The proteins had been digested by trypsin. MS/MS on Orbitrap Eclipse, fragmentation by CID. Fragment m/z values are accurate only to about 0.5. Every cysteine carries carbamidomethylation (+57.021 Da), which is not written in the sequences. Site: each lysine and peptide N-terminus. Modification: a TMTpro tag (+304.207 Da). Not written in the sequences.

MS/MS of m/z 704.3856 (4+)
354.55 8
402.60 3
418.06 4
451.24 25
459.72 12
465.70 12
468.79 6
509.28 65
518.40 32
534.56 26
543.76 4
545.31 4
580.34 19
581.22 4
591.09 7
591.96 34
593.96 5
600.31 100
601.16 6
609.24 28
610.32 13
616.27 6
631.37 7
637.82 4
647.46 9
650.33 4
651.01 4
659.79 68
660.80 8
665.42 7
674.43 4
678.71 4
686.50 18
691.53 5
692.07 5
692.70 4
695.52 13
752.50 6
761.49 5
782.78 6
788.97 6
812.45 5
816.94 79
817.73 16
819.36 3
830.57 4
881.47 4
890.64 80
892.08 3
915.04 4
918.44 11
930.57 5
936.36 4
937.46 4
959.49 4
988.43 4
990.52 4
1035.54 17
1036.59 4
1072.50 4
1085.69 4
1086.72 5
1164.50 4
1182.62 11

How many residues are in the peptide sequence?
It contains 20 residues.

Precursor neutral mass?
2813.513 Da; that is (m/z − 1.00728) times 4.

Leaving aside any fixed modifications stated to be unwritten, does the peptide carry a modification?
None.

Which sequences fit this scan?
PGGDFGTVFPEIPVEFLQEK (99%)

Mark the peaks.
{"451.24": "y1", "518.40": "b8 2+", "580.34": "y2", "581.22": "y2 iso1", "591.96": "b9 2+", "631.37": "b4", "647.46": "y8 2+", "816.94": "y11 2+", "890.64": "y12 2+", "918.44": "b7-H2O", "990.52": "y14 2+", "1035.54": "b8", "1036.59": "b8 iso1", "1182.62": "b9"}

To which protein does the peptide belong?
Huntingtin (Htt, P42859), residues 2401 to 2420.